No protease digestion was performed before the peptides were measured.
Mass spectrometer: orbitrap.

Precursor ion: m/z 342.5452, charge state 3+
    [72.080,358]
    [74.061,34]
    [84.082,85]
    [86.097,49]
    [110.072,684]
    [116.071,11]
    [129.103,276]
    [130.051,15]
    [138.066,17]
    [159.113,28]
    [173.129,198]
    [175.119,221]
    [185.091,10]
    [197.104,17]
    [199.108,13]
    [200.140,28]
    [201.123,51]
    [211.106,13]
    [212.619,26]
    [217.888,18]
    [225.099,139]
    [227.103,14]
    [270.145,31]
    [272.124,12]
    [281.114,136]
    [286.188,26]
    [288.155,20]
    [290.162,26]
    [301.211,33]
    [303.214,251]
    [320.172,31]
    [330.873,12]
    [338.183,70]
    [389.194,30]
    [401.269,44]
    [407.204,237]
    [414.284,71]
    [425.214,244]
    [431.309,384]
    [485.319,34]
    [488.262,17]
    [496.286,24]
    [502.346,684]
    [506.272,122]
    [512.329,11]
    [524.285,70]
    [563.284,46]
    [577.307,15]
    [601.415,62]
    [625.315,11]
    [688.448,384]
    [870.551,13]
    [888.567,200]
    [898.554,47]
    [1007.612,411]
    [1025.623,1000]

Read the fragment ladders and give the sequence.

The precursor, m/z 342.5452 with charge state 3+, has neutral mass 1024.614 Da.

From the C-terminus, the y series, with water plus one proton (19.018) as its origin:
y1 175.119: +156.101 = R
y2 303.214: +128.095 = K
y3 431.309: +128.095 = K
y4 502.346: +71.037 = A
y5 601.415: +99.069 = V
y6 688.448: +87.033 = S
y8 888.567: +200.119 = maybe L/I + S, or T + V; order not shown
Delta mass, final y ion to intact peptide (MH+): 137.05 = H

b ions, from the N-terminus, starting at a proton (1.007):
b2 225.099: +224.092 = maybe H + S; order not shown
b3 338.183: +113.084 = L/I
b4 425.214: +87.031 = S
b5 524.285: +99.071 = V

Joining the ladders at b 225.099 and y 888.567: 87.04 = S

Spectrum assigned to HSISVAKKR (calc. 1024.614 Da). Note that the steps do not separate L from I.

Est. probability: 99%
Interpreted peaks: 175.12 y1, 303.21 y2, 431.31 y3, 502.35 y4, 601.42 y5, 301.21 y5^2, 688.45 y6, 401.27 y7^2, 888.57 y8, 225.10 b2, 338.18 b3, 425.21 b4, 524.29 b5, 286.19 y2-NH3, 414.28 y3-NH3, 485.32 y4-NH3, 870.55 y8-H2O, 320.17 b3-H2O, 407.20 b4-H2O, 506.27 b5-H2O, 577.31 b6-H2O, 197.10 a2, 496.29 a5, 1025.62 prec, 173.13 int. SI-CO, 200.14 int. AK, 201.12 int. SI, 270.15 int. SIS-H2O, 288.16 int. SIS, 72.08 imm. V, 84.08 imm. K-NH3, 86.10 imm. L/I, 110.07 imm. H